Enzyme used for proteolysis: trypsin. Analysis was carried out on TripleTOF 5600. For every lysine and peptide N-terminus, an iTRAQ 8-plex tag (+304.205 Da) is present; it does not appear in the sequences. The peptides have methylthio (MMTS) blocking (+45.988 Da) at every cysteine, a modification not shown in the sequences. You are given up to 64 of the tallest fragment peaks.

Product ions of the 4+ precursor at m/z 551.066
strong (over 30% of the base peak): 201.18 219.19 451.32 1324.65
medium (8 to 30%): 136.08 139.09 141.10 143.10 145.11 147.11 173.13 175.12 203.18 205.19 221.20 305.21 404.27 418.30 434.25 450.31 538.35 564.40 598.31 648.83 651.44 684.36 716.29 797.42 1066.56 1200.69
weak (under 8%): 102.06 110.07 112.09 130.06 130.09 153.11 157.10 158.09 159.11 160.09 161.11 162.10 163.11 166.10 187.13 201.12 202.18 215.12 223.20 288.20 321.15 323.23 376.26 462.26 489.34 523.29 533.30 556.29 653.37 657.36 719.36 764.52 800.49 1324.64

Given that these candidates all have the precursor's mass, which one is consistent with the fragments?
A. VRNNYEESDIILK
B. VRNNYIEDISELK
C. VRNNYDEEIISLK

C

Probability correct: 0.99
Interpreted peaks: 451.32 = y1 | 651.44 = y3 | 136.08 = Y immonium | 1066.56 = b6 | 305.21 = intact tag | 564.40 = y2 | 598.31 = b7++ | 404.27 = b1 | 1324.64 = b8 | 719.36 = b9++ | 764.52 = y4